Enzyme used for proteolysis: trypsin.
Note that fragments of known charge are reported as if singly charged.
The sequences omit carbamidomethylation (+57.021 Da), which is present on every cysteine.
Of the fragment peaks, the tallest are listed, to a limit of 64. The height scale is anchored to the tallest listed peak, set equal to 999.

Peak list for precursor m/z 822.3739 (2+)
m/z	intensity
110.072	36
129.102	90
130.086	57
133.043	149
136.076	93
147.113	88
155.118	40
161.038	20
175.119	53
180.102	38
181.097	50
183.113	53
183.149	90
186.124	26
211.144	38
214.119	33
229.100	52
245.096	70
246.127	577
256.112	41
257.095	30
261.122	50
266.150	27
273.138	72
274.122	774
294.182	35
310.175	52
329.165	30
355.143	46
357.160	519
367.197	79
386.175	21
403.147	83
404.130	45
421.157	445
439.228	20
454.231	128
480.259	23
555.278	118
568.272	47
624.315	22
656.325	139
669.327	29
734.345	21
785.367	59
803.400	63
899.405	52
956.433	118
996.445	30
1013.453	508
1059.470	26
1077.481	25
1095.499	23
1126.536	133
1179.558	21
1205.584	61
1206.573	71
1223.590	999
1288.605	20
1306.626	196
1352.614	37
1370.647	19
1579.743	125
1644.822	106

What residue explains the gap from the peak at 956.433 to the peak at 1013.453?
A gap of 57.020 fits glycine (G), residue mass 57.021.

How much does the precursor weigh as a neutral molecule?
Multiplying (m/z − 1.00728) by 2 gives a neutral mass of 1642.733 Da.

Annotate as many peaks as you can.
{"y1-H2O": 129.102, "y1-NH3": 130.086, "a1": 133.043, "Imm-Y": 136.076, "y1": 147.113, "PL-CO internal": 183.149, "PL internal": 211.144, "M[+15.9949]P internal": 245.096, "a2": 246.127, "b2-H2O": 256.112, "b2": 274.122, "y2": 310.175, "b3-CH4SO": 357.160, "y3": 367.197, "b3-H2O": 403.147, "b3": 421.157, "PLGGN internal": 439.228, "y4": 454.231, "y5": 555.278, "PLGGNE internal": 568.272, "b6-CH4SO": 624.315, "y6": 656.325, "y7": 785.367, "y8": 899.405, "y9": 956.433, "y10": 1013.453, "y11": 1126.536, "y12-H2O": 1205.584, "y12-NH3": 1206.573, "y12": 1223.590, "y13-CH4SO": 1306.626, "y13-H2O": 1352.614}

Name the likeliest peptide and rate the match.
- CLM[+15.9949]PLGGNETTSGYK - 0.99

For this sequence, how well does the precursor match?
Expected m/z 822.3738; deviation +0.1 ppm.

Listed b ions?
b2 and b3.

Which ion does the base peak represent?
m/z 1223.590 = y12; the last 12 residues (PLGGNETTSGYK), charge 1+.

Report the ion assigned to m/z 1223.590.
The signal at m/z 1223.590 is annotated y12: the last 12 residues (PLGGNETTSGYK), charge 1+.